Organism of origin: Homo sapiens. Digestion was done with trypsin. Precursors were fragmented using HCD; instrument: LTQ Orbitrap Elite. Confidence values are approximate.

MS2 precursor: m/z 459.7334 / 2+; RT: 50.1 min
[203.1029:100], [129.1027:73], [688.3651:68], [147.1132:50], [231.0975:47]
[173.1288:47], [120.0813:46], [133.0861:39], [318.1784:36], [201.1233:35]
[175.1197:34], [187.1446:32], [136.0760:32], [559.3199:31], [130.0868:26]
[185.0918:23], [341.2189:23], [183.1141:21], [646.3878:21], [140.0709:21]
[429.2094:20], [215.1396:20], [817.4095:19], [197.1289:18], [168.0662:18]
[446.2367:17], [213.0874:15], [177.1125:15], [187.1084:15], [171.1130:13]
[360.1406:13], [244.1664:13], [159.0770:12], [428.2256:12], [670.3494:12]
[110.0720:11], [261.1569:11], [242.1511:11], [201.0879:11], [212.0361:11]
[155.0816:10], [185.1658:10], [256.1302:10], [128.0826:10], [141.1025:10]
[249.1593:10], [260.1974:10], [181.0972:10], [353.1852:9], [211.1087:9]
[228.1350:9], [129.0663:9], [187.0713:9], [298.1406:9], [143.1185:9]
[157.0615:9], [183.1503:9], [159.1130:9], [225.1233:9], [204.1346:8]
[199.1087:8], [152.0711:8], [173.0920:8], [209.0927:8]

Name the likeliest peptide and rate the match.
#1 TEELQGNK - 0.99

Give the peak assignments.
  203.10 a2
  129.10 y1-H2O
  688.37 y6
  147.11 y1
  231.10 b2
  318.18 y3
  559.32 y5
  130.09 y1-NH3
  429.21 y4-NH3
  817.41 y7
  446.24 y4
  213.09 b2-H2O
  360.14 b3
  428.23 y4-H2O
  670.35 y6-H2O
  261.16 y2

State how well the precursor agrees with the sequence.
The m/z should be 459.7300 in theory, so the error is +7.4 ppm.

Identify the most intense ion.
The signal at m/z 203.1029 corresponds to a2, namely the first 2 residues (TE), charge 1+, minus CO.

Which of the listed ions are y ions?
y1, y2, y3, y4, y5, y6 and y7.